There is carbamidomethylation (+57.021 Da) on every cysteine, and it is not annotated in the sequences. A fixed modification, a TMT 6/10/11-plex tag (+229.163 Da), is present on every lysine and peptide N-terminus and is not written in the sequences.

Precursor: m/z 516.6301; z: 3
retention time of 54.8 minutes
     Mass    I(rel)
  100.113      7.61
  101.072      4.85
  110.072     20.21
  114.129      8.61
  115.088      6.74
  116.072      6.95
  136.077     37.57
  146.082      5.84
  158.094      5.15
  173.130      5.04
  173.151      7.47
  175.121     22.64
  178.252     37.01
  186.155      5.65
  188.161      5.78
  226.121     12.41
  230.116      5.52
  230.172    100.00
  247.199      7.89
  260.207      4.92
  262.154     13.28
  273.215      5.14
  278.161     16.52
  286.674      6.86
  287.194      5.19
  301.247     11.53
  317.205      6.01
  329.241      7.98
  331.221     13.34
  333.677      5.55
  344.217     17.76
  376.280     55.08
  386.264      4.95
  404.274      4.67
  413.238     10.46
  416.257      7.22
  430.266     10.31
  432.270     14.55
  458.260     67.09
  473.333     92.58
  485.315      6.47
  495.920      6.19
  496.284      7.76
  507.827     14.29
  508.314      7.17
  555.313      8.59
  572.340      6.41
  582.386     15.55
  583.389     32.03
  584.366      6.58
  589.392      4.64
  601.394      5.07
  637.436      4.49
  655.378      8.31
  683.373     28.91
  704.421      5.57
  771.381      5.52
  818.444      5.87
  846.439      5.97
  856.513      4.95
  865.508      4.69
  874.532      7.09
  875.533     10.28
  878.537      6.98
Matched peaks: {"376.28": "y1", "473.33": "y2", "601.39": "y3", "865.51": "y5", "344.22": "b1", "458.26": "b2", "555.31": "b3", "683.37": "b4", "846.44": "b5", "584.37": "y3-17", "430.27": "a2", "655.38": "a4", "818.44": "a5", "101.07": "immonium Q", "136.08": "immonium Y", "230.17": "tag ion"}
Assignment: NNPQYTQPK
ID confidence: 99%
Mods: only the fixed ones | Molecular formula: C63[13C]8H112N16[15N]2O20 | Calculated mass: 1546.8509 Da | Matched intensity: 50% | From protein: Catalase (Dhaf_1329, B8G267)

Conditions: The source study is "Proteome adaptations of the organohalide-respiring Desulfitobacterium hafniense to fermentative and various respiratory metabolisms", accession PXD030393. Derived from Desulfitobacterium hafniense DCB-2. Recorded for this sample: strain: DCB-2; material: cells; extract: OFF-Gel peptide fraction; fraction: 12. Protein digestion was performed with trypsin. Note that the data were acquired on Orbitrap Fusion Lumos with HCD fragmentation.